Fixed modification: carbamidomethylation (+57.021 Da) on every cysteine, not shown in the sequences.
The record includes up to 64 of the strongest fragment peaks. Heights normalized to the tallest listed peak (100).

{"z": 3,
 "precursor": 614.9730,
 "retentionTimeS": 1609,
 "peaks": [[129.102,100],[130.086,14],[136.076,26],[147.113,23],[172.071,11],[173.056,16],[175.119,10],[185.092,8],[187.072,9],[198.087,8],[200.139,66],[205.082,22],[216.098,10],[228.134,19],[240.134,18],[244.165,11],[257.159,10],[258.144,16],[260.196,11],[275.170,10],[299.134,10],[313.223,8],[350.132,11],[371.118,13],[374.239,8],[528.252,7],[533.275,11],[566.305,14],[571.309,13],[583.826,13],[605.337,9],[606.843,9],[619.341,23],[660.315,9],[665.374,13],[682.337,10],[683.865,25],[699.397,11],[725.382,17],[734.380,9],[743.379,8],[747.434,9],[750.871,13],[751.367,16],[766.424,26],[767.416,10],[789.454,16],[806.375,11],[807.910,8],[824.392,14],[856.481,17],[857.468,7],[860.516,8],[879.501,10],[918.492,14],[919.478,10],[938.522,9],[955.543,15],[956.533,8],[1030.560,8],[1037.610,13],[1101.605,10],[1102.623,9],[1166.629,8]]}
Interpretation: AKIEEKPAAVEAETNGDA
Probability: 99%
Molecular formula: C77H127N21O31
Precursor mass error: -1.9 ppm
Matched intensity: 28%
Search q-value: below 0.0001
Protein match: Uncharacterized protein (100116369, A0A7M7LLB1)
Protein positions: 129-146
Species: Nasonia vitripennis
Residues the ladder does not order: A1-K2, P7-A9, N15-G16, D17-A18
Ions assigned: 200.14: b2; 683.87: b13 2+; 619.34: b12 2+; 205.08: y2; 240.13: int. PAA; 725.38: b14-H2O 2+; 583.83: b11 2+; 571.31: b5; 1037.61: b10; 699.40: b6; 938.52: b9; 187.07: y2-H2O; 734.38: b14 2+; 313.22: b3; 1166.63: b11
Another precursor seems to contribute: KAGCNVLLVQK/2 at m/z 615.36, with 147.11: y1; 257.16: b3; 275.17: y2; 374.24: y3; 955.54: b9; 1101.61: y10

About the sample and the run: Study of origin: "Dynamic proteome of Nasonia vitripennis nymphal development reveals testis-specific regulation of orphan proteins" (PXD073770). The sample under study is from Nasonia vitripennis. The peptides result from digestion with trypsin. Mass spectrometer used: Q Exactive HF.